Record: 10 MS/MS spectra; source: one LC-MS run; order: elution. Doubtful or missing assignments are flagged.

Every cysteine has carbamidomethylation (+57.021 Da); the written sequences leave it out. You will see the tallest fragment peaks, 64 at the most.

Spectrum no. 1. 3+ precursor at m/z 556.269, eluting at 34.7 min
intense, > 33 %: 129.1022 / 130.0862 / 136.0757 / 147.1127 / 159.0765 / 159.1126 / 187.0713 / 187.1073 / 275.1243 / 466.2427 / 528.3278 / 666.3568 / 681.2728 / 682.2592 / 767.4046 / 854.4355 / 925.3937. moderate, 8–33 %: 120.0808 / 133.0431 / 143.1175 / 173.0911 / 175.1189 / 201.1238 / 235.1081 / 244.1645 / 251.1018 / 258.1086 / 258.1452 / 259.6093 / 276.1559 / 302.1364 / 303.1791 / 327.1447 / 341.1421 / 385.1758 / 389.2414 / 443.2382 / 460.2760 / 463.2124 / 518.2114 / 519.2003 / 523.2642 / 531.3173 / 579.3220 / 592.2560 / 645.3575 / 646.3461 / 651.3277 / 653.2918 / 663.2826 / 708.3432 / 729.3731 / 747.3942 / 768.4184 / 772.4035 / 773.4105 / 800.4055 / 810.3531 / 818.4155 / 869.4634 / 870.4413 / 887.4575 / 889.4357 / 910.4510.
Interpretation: HHQN(+0.98)YVNGANAALEK (moderate); or HHQ(+0.98)NYVNGANAALEK (very weak)
The peaks do not settle the modification site.
Annotation for the first candidate: {"129.1022": "y1-H2O", "136.0757": "immonium Y", "147.1127": "y1", "681.2728": "b5", "130.0862": "y1-NH3", "275.1243": "b2", "773.4105": "y8", "518.2114": "b4", "259.6093": "b4^2+", "887.4575": "y9", "645.3575": "y6", "460.2760": "y4", "258.1452": "y2-H2O", "869.4634": "y9-H2O", "385.1758": "b3-H2O", "389.2414": "y3", "870.4413": "y9-NH3", "341.1421": "b5^2+", "531.3173": "y5", "276.1559": "y2"}

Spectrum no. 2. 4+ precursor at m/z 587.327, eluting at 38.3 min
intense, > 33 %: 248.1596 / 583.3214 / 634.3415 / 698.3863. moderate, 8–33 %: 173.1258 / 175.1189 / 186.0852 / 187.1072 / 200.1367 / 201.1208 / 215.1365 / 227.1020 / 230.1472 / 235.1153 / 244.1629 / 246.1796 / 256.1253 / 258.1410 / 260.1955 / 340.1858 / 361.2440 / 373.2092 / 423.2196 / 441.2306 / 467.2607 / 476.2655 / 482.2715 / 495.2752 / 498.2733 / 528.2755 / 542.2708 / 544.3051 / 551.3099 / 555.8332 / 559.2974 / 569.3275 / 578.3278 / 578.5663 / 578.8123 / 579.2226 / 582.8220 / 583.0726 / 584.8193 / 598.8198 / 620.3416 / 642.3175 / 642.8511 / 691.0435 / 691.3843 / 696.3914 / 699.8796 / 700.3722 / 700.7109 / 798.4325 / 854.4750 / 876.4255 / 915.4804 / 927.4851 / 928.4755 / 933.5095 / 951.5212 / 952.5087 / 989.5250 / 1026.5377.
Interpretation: RED(+14.02)VERGQVLAKPGTITPHTK (very weak); or R(+14.02)EDVERGQVLAKPGTITPHTK (very weak); or REDVER(+14.02)GQVLAKPGTITPHTK (very weak)
The peaks do not settle the modification site.
Annotation for the first candidate: {"698.3863": "b12^2+", "634.3415": "b11^2+", "248.1596": "y2", "583.3214": "y5", "582.8220": "prec-H2O^4+", "583.0726": "prec-NH3^4+", "598.8198": "b10^2+", "340.1858": "y6-NH3^2+", "482.2715": "y4", "951.5212": "y9", "854.4750": "y8", "476.2655": "y9^2+", "467.2607": "y9-H2O^2+", "373.2092": "internal GTIT", "700.7109": "b19^3+ iso1", "933.5095": "y9-H2O", "542.2708": "b9^2+", "230.1472": "y2-H2O", "498.2733": "b13^3+", "200.1367": "internal AK", "215.1365": "internal TI", "186.0852": "internal GQ", "696.3914": "y6", "700.3722": "b19^3+"}

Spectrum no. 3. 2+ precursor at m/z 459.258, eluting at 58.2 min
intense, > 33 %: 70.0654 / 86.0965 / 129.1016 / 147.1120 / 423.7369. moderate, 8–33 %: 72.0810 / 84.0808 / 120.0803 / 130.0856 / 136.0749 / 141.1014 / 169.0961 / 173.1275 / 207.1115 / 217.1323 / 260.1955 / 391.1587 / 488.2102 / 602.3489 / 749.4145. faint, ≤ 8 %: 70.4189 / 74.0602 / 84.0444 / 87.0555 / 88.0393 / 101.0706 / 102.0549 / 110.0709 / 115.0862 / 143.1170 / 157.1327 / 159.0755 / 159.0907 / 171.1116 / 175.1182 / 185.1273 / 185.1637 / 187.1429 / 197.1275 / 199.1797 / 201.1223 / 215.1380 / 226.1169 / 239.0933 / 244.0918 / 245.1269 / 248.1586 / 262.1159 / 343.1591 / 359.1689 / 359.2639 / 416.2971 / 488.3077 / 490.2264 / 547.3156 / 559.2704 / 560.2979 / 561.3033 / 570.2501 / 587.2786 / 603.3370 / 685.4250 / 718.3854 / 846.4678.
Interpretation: APFNQ(+0.98)VIK (strong); or APFN(+0.98)QVIK (very weak)
The peaks do not settle the modification site.
Order not fixed by the main ion series: none
Annotation for the first candidate: {"86.0965": "immonium L/I", "70.0654": "immonium P", "423.7369": "y7^2+", "147.1120": "y1", "129.1016": "y1-H2O", "72.0810": "immonium V", "749.4145": "y6", "84.0808": "immonium K-NH3", "141.1014": "a2", "120.0803": "immonium F", "130.0856": "y1-NH3", "602.3489": "y5", "217.1323": "internal PF-CO", "169.0961": "b2", "260.1955": "y2", "488.2102": "internal PFNQ(+0.98)", "391.1587": "internal FNQ(+0.98)", "343.1591": "internal NQ(+0.98)V", "587.2786": "internal PFNQ(+0.98)V", "245.1269": "internal PF", "244.0918": "internal NQ(+0.98)", "490.2264": "internal FNQ(+0.98)V", "359.2639": "y3", "359.1689": "internal PFN", "262.1159": "internal FN", "846.4678": "y7", "87.0555": "immonium N", "488.3077": "y4"}

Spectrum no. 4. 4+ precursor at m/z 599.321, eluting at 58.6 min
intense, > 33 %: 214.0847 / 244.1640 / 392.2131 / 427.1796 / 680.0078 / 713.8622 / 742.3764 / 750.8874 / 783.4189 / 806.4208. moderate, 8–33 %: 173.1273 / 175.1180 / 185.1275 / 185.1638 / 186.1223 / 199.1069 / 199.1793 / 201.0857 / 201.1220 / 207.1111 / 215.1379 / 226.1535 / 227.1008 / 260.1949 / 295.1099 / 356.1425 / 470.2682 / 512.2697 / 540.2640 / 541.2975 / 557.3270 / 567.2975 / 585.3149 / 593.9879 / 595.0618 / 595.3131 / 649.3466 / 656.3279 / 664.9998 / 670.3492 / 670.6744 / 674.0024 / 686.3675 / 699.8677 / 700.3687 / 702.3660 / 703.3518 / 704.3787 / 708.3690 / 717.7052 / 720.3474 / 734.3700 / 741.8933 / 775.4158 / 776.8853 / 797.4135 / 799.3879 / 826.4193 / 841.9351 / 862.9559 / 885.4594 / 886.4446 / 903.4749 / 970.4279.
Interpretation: ERAIAEEITRQEGKPEQ(+0.98)AIPK (strong)
Order not fixed by the main ion series: E1-I4, A5-E6, T9-R10, P20-K21
Annotation: {"244.1640": "y2", "806.4208": "b14^2+", "742.3764": "b13^2+", "392.2131": "y7^2+", "680.0078": "b18^3+", "783.4189": "y7", "713.8622": "b12^2+", "427.1796": "internal PEQ(+0.98)A", "226.1535": "y2-H2O", "799.3879": "b7", "227.1008": "internal PE", "540.2640": "internal PEQ(+0.98)AI", "670.3492": "b6", "356.1425": "internal PEQ(+0.98)", "717.7052": "b19^3+", "199.1069": "internal PE-CO", "186.1223": "internal GK", "686.3675": "y6", "649.3466": "b11^2+", "797.4135": "b14-H2O^2+", "585.3149": "b10^2+", "741.8933": "y13^2+", "201.0857": "internal AE", "595.0618": "prec-NH3^4+", "862.9559": "y15^2+", "470.2682": "b4", "557.3270": "y5", "185.1275": "internal AI", "595.3131": "prec-NH3^4+ iso1", "656.3279": "b17^3+", "215.1379": "internal IT"}

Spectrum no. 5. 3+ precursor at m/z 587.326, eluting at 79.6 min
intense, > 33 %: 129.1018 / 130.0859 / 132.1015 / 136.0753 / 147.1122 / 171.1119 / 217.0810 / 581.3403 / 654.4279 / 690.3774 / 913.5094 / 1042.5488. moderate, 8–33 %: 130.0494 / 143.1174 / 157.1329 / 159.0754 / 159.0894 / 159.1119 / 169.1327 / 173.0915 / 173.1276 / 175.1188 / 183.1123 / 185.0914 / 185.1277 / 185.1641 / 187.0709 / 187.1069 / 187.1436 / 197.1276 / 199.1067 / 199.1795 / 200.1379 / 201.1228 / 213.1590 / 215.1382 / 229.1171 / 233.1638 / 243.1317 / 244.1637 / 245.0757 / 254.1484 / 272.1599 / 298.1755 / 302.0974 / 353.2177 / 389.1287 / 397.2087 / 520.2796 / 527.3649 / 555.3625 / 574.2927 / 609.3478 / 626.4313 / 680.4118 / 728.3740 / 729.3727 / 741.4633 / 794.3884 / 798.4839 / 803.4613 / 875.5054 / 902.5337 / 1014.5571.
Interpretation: not identified

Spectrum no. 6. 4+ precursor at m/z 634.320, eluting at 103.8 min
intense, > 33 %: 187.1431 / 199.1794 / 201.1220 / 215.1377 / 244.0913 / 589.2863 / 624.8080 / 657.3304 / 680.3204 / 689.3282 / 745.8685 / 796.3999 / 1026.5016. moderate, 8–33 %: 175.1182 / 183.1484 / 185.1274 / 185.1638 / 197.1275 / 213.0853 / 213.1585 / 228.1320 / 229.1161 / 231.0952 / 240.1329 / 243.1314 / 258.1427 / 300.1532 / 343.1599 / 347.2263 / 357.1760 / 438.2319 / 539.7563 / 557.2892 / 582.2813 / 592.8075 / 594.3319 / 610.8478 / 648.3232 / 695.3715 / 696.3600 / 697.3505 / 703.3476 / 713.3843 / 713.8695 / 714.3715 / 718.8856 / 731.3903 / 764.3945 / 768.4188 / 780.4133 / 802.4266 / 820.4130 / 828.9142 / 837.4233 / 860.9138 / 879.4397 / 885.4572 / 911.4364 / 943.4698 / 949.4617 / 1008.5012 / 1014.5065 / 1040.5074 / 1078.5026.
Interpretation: VN(+0.98)QIGSLTETLEAVEM(+15.99)AHRAGYK (strong); or VNQ(+0.98)IGSLTETLEAVEM(+15.99)AHRAGYK (very weak)
The peaks do not settle the modification site.
Order not fixed by the main ion series: V1-Q3, I4-L7, A20-K23
Annotation for the first candidate: {"689.3282": "y12^2+", "796.3999": "y14^2+", "624.8080": "y11^2+", "657.3304": "y12-CH4SO^2+", "244.0913": "internal N(+0.98)Q", "187.1431": "internal LT-CO", "201.1220": "internal SL", "745.8685": "y13^2+", "215.1377": "internal LT", "680.3204": "y12-H2O^2+", "1026.5016": "b10-H2O", "589.2863": "y10^2+", "911.4364": "y16^2+", "731.3903": "y6", "592.8075": "y11-CH4SO^2+", "343.1599": "b3", "885.4572": "y8-CH4SO", "714.3715": "y13-CH4SO^2+ iso1", "802.4266": "y7", "764.3945": "y14-CH4SO^2+", "1014.5065": "y9-CH4SO", "594.3319": "y5", "860.9138": "y15^2+", "1078.5026": "y9", "539.7563": "y9^2+", "197.1275": "internal LT-H2O", "713.8695": "y13-CH4SO^2+", "557.2892": "y10-CH4SO^2+", "713.3843": "b7", "229.1161": "internal VE", "438.2319": "y4", "828.9142": "y15-CH4SO^2+", "258.1427": "internal IGS", "240.1329": "internal IGS-H2O", "943.4698": "b9", "243.1314": "internal LE", "582.2813": "b6-H2O", "949.4617": "y8", "879.4397": "y16-CH4SO^2+", "213.0853": "internal TE-H2O", "1040.5074": "b19-NH3^2+", "300.1532": "internal EAV", "357.1760": "internal N(+0.98)QI", "231.0952": "internal TE", "695.3715": "b7-H2O"}

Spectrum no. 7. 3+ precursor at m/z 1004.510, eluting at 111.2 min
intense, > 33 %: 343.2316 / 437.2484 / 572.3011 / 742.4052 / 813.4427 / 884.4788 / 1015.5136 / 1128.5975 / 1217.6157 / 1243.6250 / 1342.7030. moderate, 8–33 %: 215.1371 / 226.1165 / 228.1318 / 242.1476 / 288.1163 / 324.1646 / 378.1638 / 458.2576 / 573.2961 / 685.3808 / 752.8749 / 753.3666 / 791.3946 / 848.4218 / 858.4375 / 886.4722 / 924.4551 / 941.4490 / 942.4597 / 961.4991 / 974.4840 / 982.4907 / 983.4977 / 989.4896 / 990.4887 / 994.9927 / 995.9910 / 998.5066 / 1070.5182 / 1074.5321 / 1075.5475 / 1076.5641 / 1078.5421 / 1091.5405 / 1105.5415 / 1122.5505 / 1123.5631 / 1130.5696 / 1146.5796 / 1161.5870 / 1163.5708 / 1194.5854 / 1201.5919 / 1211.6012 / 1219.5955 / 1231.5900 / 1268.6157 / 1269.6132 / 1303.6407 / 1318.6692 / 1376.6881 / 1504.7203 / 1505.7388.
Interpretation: VSHLPAGEGLNAATGEYVDLMAAGINDPVK at M+2 (very strong)
Order not fixed by the main ion series: V1-H3, P5-E8, G15-E16, P28-K30
Annotation: {"884.4788": "y9", "742.4052": "y7", "1015.5136": "y10", "813.4427": "y8", "1243.6250": "y12", "343.2316": "y3", "1217.6157": "b13", "437.2484": "b4", "572.3011": "y5", "1342.7030": "y13", "1128.5975": "y11", "1505.7388": "y14", "961.4991": "b10", "324.1646": "b3", "1146.5796": "b12", "1075.5475": "b11", "848.4218": "b9", "1318.6692": "b14", "458.2576": "y4", "1219.5955": "b25^2+", "1504.7203": "b16", "242.1476": "internal AGI", "791.3946": "b8", "989.4896": "b20-NH3^2+", "685.3808": "y6", "752.8749": "b16^2+", "226.1165": "internal PAG", "288.1163": "internal TGE", "941.4490": "b19^2+", "228.1318": "internal LN", "378.1638": "internal YVD"}

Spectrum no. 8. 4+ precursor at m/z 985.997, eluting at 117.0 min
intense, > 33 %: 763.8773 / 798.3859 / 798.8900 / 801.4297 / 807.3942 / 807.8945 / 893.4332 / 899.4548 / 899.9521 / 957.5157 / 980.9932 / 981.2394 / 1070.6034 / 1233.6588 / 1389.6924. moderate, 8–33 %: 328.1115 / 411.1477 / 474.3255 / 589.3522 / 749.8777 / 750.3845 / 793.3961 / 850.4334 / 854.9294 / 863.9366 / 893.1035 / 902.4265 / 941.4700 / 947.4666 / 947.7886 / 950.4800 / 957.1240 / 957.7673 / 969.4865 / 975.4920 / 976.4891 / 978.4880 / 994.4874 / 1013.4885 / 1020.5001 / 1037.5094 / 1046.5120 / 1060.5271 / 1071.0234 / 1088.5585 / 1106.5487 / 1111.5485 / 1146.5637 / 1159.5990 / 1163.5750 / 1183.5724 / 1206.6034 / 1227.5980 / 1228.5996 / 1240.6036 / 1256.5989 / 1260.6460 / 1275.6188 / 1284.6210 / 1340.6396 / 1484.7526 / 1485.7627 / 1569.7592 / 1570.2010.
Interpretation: GYQDLLRELATEHSIATGYTAYGGHYLGVPDDTLIK at M+3 (very strong)
Order not fixed by the main ion series: G1-E8, Y19-Y22, P30-D31, T33-K36
Annotation: {"801.4297": "y7", "1389.6924": "b12", "957.5157": "y9", "807.8945": "b14^2+ iso1", "807.3942": "b14^2+", "1070.6034": "y10", "1233.6588": "y11", "899.9521": "b16^2+ iso1", "980.9932": "prec-NH3^4+", "798.8900": "b14-NH3^2+", "981.2394": "prec-NH3^4+ iso1", "763.8773": "b13^2+", "798.3859": "b14-H2O^2+", "893.4332": "y25^3+", "899.4548": "b16^2+", "854.9294": "b15-H2O^2+", "1106.5487": "y21^2+", "1046.5120": "b29^3+", "474.3255": "y4", "902.4265": "b25^3+", "1284.6210": "b24^2+", "1159.5990": "b10", "1013.4885": "b28^3+", "863.9366": "b15^2+", "941.4700": "b17-NH3^2+", "589.3522": "y5", "1088.5585": "b9", "328.1115": "internal PDD", "1260.6460": "b11", "1206.6034": "y23^2+", "1020.5001": "y19^2+", "976.4891": "b8 iso1", "1275.6188": "b24-H2O^2+", "994.4874": "b27^3+", "1485.7627": "y14 iso1", "1484.7526": "y14", "978.4880": "b18^2+", "850.4334": "y24^3+", "1227.5980": "b22^2+", "975.4920": "b8", "1071.0234": "y20^2+", "969.4865": "b18-H2O^2+"}

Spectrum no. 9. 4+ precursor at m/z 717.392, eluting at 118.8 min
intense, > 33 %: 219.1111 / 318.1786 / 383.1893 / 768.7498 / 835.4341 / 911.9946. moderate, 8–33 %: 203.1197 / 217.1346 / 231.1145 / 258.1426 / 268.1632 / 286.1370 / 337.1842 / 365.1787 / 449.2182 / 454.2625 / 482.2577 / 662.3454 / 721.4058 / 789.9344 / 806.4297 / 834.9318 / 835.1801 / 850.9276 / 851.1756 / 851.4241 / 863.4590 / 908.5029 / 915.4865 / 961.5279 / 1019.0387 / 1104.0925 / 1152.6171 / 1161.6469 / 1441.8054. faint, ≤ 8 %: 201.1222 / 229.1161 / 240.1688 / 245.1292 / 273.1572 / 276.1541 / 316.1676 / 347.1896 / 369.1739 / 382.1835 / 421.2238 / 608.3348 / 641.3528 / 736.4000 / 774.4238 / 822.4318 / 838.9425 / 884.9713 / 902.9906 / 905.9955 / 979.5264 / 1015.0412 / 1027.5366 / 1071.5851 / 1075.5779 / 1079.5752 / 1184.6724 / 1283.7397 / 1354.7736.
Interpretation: AFVMIPGIDVPFHSAVLRPGVPAFAEK at M+1 (very strong)
Order not fixed by the main ion series: A1-F2, P11-F12, P19-V21, P22-F24, E26-K27
Annotation: {"911.9946": "y17^2+", "318.1786": "b3", "383.1893": "internal PGID", "219.1111": "b2", "768.7498": "y22^3+", "482.2577": "internal PGIDV", "961.5279": "y18^2+", "449.2182": "b4", "662.3454": "y6", "231.1145": "internal VM", "1019.0387": "y19^2+", "789.9344": "y15^2+", "915.4865": "y9", "268.1632": "internal IPG", "1152.6171": "y22^2+", "217.1346": "internal MI-CO", "203.1197": "internal VM-CO", "1441.8054": "y14", "1104.0925": "y21^2+", "721.4058": "y14^2+", "286.1370": "internal GID", "258.1426": "y2-H2O", "201.1222": "internal ID-CO", "902.9906": "y17-H2O^2+", "608.3348": "y17^3+", "347.1896": "y3", "1075.5779": "y20^2+", "276.1541": "y2", "1071.5851": "y10", "229.1161": "internal ID", "1184.6724": "y11", "1354.7736": "y13", "1283.7397": "y12", "641.3528": "y18^3+", "736.4000": "y21^3+", "382.1835": "internal PFH", "245.1292": "internal MI", "421.2238": "a4"}

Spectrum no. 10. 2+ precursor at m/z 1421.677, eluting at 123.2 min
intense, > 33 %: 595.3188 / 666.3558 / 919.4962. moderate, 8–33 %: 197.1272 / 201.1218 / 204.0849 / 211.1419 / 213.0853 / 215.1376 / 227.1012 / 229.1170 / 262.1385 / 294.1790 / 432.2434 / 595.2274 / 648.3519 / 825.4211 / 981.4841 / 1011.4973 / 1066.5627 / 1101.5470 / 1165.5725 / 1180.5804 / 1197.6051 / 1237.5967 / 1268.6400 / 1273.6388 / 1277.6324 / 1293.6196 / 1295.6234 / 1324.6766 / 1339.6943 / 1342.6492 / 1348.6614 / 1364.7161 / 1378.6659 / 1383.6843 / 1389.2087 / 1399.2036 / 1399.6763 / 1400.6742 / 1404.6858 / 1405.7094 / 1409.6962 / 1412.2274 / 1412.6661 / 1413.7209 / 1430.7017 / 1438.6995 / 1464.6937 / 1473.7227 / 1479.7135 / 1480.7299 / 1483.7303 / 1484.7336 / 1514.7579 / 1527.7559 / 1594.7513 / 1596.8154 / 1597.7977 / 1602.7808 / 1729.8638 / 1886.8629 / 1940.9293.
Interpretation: ELEGADGTEEDVLTNAMFPGVAPGFFK at M+1 (weak); or ELEGADGTEEDVLTN(+0.98)AMFPGVAPGFFK (very weak)
Deamidation and a 13C precursor both add about 1 Da.
Annotation for the first candidate: {"595.3188": "y5", "919.4962": "y9", "666.3558": "y6", "1066.5627": "y10", "1596.8154": "y15", "1484.7336": "y14 iso1", "1197.6051": "y11", "1483.7303": "y14", "1268.6400": "y12", "215.1376": "a2", "294.1790": "y2", "1180.5804": "y11-NH3"}

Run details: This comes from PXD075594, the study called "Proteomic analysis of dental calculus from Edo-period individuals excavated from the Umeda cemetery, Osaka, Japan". Sample conditions: organism: Homo sapiens; material: dental calculus (archaeological). Cleaved with trypsin. The instrument in this experiment was Q Exactive Plus; ions were fragmented by HCD.